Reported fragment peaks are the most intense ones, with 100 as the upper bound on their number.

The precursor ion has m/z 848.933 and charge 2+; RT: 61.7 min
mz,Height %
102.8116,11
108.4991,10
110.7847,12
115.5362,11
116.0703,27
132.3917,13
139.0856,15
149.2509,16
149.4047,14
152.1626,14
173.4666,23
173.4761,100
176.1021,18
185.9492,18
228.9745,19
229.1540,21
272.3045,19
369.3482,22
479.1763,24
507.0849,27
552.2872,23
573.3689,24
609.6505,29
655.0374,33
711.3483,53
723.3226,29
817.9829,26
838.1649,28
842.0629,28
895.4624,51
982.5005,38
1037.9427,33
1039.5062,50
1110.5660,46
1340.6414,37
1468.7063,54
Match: IYRYDLASGATEQLP
Confidence in the match: 0.99
Mods: none; Elemental formula: C76H117N19O25; Bond coverage: 8 of 14; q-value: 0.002; Protein: Sortilin-related receptor (SORL1, Q92673); Residues: 769-783; Observed mass: 1695.851 Da; Order taken from the database: I1-D5, L6-A7, T11-E12
Fragment assignments: y1 at 116.0703; y2 at 229.1540; b5 at 711.3483; b7 at 895.4624; b8 at 982.5005; b9 at 1039.5062; b10 at 1110.5660; b12 at 1340.6414; b13 at 1468.7063

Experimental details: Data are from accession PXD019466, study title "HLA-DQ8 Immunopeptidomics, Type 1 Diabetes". Sample organism: Homo sapiens. Conditions of this sample: material: B lymphoblastoid cells (EBV-transformed), HLA-DQ8 immunopurified peptides; extract: anti-HLA-DQ immunoaffinity, acid elution. Undigested sample; no protease applied. Run on Orbitrap Fusion.